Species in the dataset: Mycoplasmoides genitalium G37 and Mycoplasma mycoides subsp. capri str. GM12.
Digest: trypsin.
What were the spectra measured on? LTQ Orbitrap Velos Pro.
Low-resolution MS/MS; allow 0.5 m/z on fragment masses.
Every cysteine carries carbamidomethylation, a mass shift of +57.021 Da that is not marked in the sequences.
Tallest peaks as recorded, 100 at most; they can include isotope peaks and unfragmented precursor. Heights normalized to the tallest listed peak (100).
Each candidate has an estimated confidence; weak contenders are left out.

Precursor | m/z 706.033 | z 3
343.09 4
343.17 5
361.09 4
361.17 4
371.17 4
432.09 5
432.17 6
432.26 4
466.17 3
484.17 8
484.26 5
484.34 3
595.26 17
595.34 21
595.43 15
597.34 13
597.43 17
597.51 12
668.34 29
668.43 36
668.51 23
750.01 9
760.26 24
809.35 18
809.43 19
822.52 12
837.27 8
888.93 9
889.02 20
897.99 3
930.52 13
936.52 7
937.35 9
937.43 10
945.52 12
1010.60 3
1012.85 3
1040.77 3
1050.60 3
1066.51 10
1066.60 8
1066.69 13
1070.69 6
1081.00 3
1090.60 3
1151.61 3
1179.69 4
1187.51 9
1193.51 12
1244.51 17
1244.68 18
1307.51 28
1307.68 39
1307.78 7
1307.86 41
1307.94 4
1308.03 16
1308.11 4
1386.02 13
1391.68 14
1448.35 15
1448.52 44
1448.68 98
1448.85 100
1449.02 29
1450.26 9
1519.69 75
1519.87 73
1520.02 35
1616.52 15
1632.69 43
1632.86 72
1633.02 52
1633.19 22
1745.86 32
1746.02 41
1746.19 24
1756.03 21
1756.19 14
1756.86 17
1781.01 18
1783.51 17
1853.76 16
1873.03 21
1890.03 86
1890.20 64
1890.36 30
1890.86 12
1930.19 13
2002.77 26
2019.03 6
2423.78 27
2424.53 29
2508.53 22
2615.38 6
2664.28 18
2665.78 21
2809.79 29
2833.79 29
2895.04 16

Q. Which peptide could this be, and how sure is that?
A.
1. ADALLLAGFGHLGAVDYAADR (0.99)

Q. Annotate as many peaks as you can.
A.
361.17 → y3
371.17 → b4
432.17 → y4
466.17 → b5-H2O
484.17 → b5
595.34 → y5
597.43 → b6
668.43 → b7
760.26 → y15++
809.43 → y7
937.43 → y9
1050.60 → y10
1066.69 → b11
1179.69 → b12
1187.51 → y11
1244.68 → y12
1307.86 → b14
1391.68 → y13
1448.85 → y14
1519.69 → y15
1632.86 → y16
1746.02 → y17
1756.03 → b18
1930.19 → y19